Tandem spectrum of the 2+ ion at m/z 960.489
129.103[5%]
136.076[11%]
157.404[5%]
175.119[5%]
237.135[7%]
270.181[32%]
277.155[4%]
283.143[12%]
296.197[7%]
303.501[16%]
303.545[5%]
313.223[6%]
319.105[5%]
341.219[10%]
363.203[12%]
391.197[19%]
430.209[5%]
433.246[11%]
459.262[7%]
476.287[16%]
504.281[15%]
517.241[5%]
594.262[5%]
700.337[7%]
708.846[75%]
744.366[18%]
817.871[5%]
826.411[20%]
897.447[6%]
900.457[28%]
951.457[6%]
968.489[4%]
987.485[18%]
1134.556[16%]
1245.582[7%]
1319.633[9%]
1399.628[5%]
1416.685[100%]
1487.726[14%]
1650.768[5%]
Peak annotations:
mz,ion
129.103,a2
136.076,Imm-Y
175.119,y1
270.181,b3
277.155,int(IY)
283.143,int(PGQ)
430.209,int(PGQF)
433.246,b4
476.287,a5
504.281,b5
517.241,int(PGQFS)
700.337,y14-NH3(2+)
708.846,y14(2+)
744.366,y15(2+)
900.457,y9
987.485,y10
1134.556,y11
1245.582,y12-NH3
1319.633,y13
1416.685,b15
1487.726,y15
Candidate peptides:
* GVIYAPGQFSPAGNGSLER (99%)
Share of listed intensity explained: 73%
Bonds covered: 9 of 18
Protein: Cell wall hydrolase (KB449_27450, A0ABT6TQA4)
Location: 262-280
Neutral mass: 1918.963 Da
Order taken from the database: G1-I3, G7-Q8, P11-G15, S16-E18

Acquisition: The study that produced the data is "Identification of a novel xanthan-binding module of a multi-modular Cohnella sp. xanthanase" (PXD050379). Sample species: Cohnella sp. Recorded for this sample: strain: 56 VKM B-36720; genome: JAZDQE000000000; material: culture supernatant (secretome); extract: in-gel tryptic digest. The protease here was trypsin. Note that the data were acquired on Q Exactive HF with HCD fragmentation.